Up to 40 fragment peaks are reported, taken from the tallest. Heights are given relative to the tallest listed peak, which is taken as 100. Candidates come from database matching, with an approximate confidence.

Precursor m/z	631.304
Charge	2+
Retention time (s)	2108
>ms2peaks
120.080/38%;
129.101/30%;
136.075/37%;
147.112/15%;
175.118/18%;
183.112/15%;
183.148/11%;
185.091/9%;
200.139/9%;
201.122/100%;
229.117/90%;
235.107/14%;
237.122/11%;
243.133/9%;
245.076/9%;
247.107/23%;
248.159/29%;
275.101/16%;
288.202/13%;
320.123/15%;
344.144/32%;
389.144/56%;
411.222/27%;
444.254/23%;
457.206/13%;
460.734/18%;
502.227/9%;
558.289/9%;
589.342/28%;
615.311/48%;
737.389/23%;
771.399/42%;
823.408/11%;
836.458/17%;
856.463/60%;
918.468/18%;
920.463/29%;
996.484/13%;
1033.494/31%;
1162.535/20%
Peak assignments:
* 120.080 = imm F
* 129.101 = y1-H2O
* 136.075 = imm Y
* 147.112 = y1
* 201.122 = a2
* 229.117 = b2
* 245.076 = int(ED)
* 248.159 = y2
* 320.123 = int(DFG)
* 344.144 = b3
* 411.222 = y3
* 558.289 = y4
* 615.311 = y5
* 771.399 = y7
* 918.468 = y8
* 1033.494 = y9
* 1162.535 = y10
Best match: VEDFGVGFYTK
Assignment confidence: 0.99
Chemical formula: C60H84N12O18 | Intensity explained: 57% | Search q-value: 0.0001 | Protein's organism: Flavobacterium johnsoniae | Order not shown by the fragments: G5-V6

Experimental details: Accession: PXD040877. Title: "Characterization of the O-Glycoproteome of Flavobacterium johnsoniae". Source species: Flavobacterium johnsoniae UW101. Sample conditions: strain: UW101; material: soluble fraction; extract: SDS-PAGE gel bands, trypsin digest. The proteins were cleaved with trypsin. Spectrometer: Orbitrap Fusion Lumos.